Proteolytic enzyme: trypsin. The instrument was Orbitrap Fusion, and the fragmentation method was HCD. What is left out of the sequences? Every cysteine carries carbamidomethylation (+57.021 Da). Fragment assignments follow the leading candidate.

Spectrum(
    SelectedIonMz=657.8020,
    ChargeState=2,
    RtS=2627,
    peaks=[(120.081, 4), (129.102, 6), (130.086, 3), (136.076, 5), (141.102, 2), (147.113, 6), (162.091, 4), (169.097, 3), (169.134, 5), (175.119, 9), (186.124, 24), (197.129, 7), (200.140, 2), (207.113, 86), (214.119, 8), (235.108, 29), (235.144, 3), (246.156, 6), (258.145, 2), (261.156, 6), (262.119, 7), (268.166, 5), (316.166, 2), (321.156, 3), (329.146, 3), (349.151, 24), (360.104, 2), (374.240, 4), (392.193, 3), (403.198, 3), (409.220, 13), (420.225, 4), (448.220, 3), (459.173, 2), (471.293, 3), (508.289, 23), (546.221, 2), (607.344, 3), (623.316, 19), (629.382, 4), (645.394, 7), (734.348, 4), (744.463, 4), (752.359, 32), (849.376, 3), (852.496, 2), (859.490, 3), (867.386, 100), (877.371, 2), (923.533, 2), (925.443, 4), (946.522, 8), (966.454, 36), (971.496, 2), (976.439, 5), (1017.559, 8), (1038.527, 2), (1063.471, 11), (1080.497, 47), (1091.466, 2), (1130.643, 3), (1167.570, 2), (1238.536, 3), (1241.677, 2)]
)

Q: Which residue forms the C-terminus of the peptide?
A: Residue: arginine (R).

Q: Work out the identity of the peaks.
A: 120.081: Imm-F, 136.076: Imm-Y, 175.119: y1, 186.124: internal NV-CO, 207.113: a2, 214.119: internal NV, 235.108: b2, 246.156: y2, 262.119: internal FN, 321.156: a3, 329.146: internal NVD, 349.151: b3, 360.104: internal DED, 392.193: y3-NH3, 409.220: y3, 420.225: a4, 448.220: b4, 459.173: internal VDED, 508.289: y4, 546.221: b5-NH3, 623.316: y5, 734.348: y6-H2O, 752.359: y6, 849.376: y7-H2O, 867.386: y7, 966.454: y8, 1063.471: y9-NH3, 1080.497: y9

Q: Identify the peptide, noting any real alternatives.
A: SFNVDEDVYAR (99%)

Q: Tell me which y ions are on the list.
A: y1, y2, y3, y4, y5, y6, y7, y8 and y9.

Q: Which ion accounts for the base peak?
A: m/z 867.386 is y7: the last 7 residues (DEDVYAR), charge 1+.